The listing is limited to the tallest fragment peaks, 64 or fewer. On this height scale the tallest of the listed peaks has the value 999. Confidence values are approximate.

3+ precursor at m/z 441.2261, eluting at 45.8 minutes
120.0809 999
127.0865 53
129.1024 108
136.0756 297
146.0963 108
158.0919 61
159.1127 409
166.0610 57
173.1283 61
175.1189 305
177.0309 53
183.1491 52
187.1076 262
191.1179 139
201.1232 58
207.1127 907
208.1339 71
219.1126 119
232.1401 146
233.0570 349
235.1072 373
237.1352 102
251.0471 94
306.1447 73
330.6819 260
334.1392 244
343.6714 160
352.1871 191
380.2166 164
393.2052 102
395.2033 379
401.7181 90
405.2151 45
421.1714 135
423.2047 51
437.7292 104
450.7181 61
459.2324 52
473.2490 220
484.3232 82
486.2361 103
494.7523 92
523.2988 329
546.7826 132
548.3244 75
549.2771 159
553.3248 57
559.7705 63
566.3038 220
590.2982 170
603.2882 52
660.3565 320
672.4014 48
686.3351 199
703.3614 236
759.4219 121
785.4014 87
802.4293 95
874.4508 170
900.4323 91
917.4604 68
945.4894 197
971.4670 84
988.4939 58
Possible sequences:
1. VSFADVHK(carb)YGR (uncertain)
2. (carb)-VSFADVHKYGR (outside chance)
Source protein: Glutathione synthetase (PTSG_00178, F2TVR1)
Residues: 271-281
Protein's organism: Salpingoeca rosetta
Measured neutral mass: 1320.656 Da
Peaks accounted for for the leading candidate:
120.0809 999 F immonium
127.0865 53 n/a
129.1024 108 n/a
136.0756 297 Y immonium
146.0963 108 n/a
158.0919 61 y1-NH3
159.1127 409 a2
166.0610 57 n/a
173.1283 61 n/a
175.1189 305 y1
177.0309 53 n/a
183.1491 52 n/a
187.1076 262 b2
191.1179 139 internal-FA-CO
201.1232 58 n/a
207.1127 907 internal-SF-CO
208.1339 71 n/a
219.1126 119 internal-FA
232.1401 146 y2
233.0570 349 n/a
235.1072 373 internal-SF
237.1352 102 internal-VH
251.0471 94 n/a
306.1447 73 internal-SFA
330.6819 260 n/a
334.1392 244 internal-FAD
343.6714 160 y5-NH3^2
352.1871 191 y5^2
380.2166 164 n/a
393.2052 102 y6-NH3^2
395.2033 379 y3
401.7181 90 y6^2
405.2151 45 b4
421.1714 135 internal-SFAD
423.2047 51 n/a
437.7292 104 n/a
450.7181 61 y7-NH3^2
459.2324 52 y7^2
473.2490 220 n/a
484.3232 82 n/a
486.2361 103 y8-NH3^2
494.7523 92 y8^2
523.2988 329 n/a
546.7826 132 n/a
548.3244 75 n/a
549.2771 159 y4-NH3
553.3248 57 n/a
559.7705 63 y9-NH3^2
566.3038 220 y4
590.2982 170 n/a
603.2882 52 y10-NH3^2
660.3565 320 n/a
672.4014 48 n/a
686.3351 199 y5-NH3
703.3614 236 y5
759.4219 121 n/a
785.4014 87 y6-NH3
802.4293 95 y6
874.4508 170 n/a
900.4323 91 y7-NH3
917.4604 68 y7
945.4894 197 n/a
971.4670 84 y8-NH3
988.4939 58 y8

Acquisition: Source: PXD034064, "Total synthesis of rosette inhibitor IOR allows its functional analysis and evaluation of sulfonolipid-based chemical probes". The study examines the function and protein binding partners of the bacterial sulfonolipid IOR-1A, an inhibitor of rosette formation in the choanoflagellate Salpingoeca rosetta. Synthetic photoaffinity IOR probes were applied to live cells or lysates of S. rosetta and of the bacteria Algoriphagus machipongonensis and Echinicola pacifica. After UV crosslinking, probe-bound proteins were enriched and identified by chemical proteomics. Protein digestion was performed with trypsin.